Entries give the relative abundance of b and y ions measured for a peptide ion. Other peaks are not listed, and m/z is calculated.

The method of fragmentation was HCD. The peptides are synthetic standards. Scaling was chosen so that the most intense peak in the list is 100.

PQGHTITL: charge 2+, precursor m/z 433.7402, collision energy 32
  132.102 (32) (y1)
  210.603 (16) (b4 2+)
  226.119 (16) (b2)
  233.150 (100) (y2)
  261.127 (52) (b5 2+)
  283.140 (10) (b3)
  317.669 (12) (b6 2+)
  368.193 (9) (b7 2+)
  420.199 (46) (b4)
  521.247 (62) (b5)
  634.331 (17) (b6)
  641.362 (2) (y6)
  735.378 (5) (b7)
  769.420 (3) (y7)

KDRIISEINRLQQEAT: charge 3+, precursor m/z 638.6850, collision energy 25
  120.066 (34) (y1)
  191.103 (20) (y2)
  313.703 (1) (b5 2+)
  320.145 (4) (y3)
  421.740 (5) (b7 2+)
  448.204 (5) (y4)
  478.282 (9) (b8 2+)
  535.304 (1) (b9 2+)
  613.354 (11) (b10 2+)
  669.896 (15) (b11 2+)
  733.926 (50) (b12 2+)
  797.955 (46) (b13 2+)
  842.473 (4) (b7)
  845.448 (2) (y7)
  862.476 (100) (b14 2+)
  897.995 (72) (b15 2+)
  959.490 (4) (y8)

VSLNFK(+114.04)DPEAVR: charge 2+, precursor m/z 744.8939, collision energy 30
  175.119 (13) (y1)
  187.108 (10) (b2)
  274.187 (4) (y2)
  300.192 (2) (b3)
  345.224 (10) (y3)
  414.235 (7) (b4)
  464.746 (2) (y7 2+)
  474.267 (2) (y4)
  538.280 (17) (y8 2+)
  561.303 (6) (b5)
  571.320 (100) (y5)
  595.302 (15) (y9 2+)
  651.844 (12) (y10 2+)
  686.347 (48) (y6)
  695.360 (8) (y11 2+)
  803.441 (5) (b6)
  918.468 (6) (b7)
  928.485 (38) (y7)
  1075.553 (27) (y8)
  1144.563 (1) (b9)
  1189.596 (20) (y9)
  1302.680 (3) (y10)
  1389.712 (1) (y11)

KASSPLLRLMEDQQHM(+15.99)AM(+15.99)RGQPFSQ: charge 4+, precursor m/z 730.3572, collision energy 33
  147.076 (98) (y1)
  200.139 (18) (b2)
  234.108 (100) (y2)
  287.171 (5) (b3)
  374.203 (5) (b4)
  381.177 (7) (y3)
  478.230 (58) (y4)
  549.329 (2) (b10 2+)
  578.970 (12) (b15 3+)
  613.850 (3) (b11 2+)
  627.982 (5) (b16 3+)
  671.363 (20) (b12 2+)
  735.393 (12) (b13 2+)
  771.714 (15) (b20 3+)
  799.422 (20) (b14 2+)
  814.400 (25) (b21 3+)
  819.411 (7) (y7)
  849.075 (5) (y21 3+)
  867.951 (5) (b15 2+)
  895.773 (7) (b23 3+)
  907.096 (10) (y23 3+)
  924.784 (7) (b24 3+)
  930.776 (12) (y24 3+)
  1037.483 (8) (y9)
  1157.067 (7) (b20 2+)